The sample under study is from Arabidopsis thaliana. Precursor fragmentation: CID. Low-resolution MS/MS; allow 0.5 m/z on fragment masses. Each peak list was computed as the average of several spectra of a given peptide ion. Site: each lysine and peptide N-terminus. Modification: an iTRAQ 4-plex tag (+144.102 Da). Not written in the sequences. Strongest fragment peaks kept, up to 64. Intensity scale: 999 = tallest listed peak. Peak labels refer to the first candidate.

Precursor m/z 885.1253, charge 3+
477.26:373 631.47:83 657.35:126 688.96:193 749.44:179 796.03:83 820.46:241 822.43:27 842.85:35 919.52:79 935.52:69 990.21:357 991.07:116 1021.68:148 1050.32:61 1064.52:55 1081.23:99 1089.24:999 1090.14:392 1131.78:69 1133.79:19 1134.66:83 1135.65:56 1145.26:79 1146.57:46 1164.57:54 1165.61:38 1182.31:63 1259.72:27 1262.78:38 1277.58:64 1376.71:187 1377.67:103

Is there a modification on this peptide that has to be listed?
Nope.

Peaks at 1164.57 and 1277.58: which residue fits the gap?
The distance between the peaks is 113.01, which fits the residue mass of leucine or isoleucine (L/I), 113.08.

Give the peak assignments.
ion	m/z
b3	477.26
b5-18	657.35
y13(2+)	688.96
y5	749.44
y15(2+)	796.03
y6	820.46
y7	919.52
b7	935.52
y18(2+)	990.21
b19(2+)	1021.68
b20(2+)	1050.32
y20(2+)	1089.24
b21(2+)	1131.78
y9	1134.66
y9 M+1	1135.65
b9-18	1146.57
b9	1164.57
b9 M+1	1165.61
b22(2+)	1182.31
b10-18	1259.72
y11	1262.78
b10	1277.58
y13	1376.71
y13 M+1	1377.67

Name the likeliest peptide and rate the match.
{"GFQPTPYQTLGGGANTVAHGYTK": "99%"}

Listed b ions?
b3, b7, b9, b10, b19, b20, b21 and b22.

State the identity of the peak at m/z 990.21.
m/z 990.21 corresponds to y18(2+), i.e. the last 18 residues (PYQTLGGGANTVAHGYTK), charge 2+.